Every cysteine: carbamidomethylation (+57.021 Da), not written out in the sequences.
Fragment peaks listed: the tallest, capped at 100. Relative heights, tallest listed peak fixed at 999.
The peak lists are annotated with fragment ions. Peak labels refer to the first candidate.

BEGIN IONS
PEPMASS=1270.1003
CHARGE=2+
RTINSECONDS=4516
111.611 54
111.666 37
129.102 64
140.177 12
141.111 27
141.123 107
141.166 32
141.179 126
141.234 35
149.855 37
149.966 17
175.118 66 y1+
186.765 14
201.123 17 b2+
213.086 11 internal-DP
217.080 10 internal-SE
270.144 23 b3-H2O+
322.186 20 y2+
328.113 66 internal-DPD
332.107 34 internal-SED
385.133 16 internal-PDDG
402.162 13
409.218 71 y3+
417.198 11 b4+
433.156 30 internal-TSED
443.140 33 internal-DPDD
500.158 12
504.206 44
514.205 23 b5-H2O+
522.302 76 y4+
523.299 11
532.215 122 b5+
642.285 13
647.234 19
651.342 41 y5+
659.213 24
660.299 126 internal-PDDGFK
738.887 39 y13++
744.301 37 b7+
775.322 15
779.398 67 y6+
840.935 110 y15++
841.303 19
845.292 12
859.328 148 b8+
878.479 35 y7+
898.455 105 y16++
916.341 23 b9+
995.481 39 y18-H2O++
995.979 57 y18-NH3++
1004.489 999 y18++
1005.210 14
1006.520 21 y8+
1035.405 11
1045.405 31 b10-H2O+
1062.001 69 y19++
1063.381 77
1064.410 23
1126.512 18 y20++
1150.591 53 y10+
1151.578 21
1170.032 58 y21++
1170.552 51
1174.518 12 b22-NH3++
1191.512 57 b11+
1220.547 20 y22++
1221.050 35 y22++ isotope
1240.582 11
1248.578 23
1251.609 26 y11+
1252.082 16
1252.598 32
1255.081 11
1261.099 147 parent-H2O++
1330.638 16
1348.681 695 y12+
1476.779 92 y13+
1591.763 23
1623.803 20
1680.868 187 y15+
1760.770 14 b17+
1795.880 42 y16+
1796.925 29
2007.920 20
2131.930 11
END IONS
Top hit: VTSEDPDDGFKPTSGQVQELSFR
Certainty: high
Also possible: nothing close
Modifications: none
Formula: C109H167N29O41
Calculated monoisotopic mass: 2538.1874 Da
Error: -0.5 ppm
Bonds covered: 20 of 22
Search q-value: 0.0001
Measured neutral mass: 2538.186 Da
Residues the ladder does not order: P6-D7, S14-G15

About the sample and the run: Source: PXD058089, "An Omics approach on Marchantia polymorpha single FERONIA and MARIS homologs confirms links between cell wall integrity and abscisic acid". Sample source (organism): Marchantia polymorpha. Recorded for this sample: run type: fraction series; material: thallus with rhizoids; pooled conditions: Tak-1, Tak-2, Mpfer-1, Mpmri-1; extract: strong cation exchange fractionation; fraction: SCX fraction 6. The protease used was trypsin. Measured on Q Exactive Plus (HCD).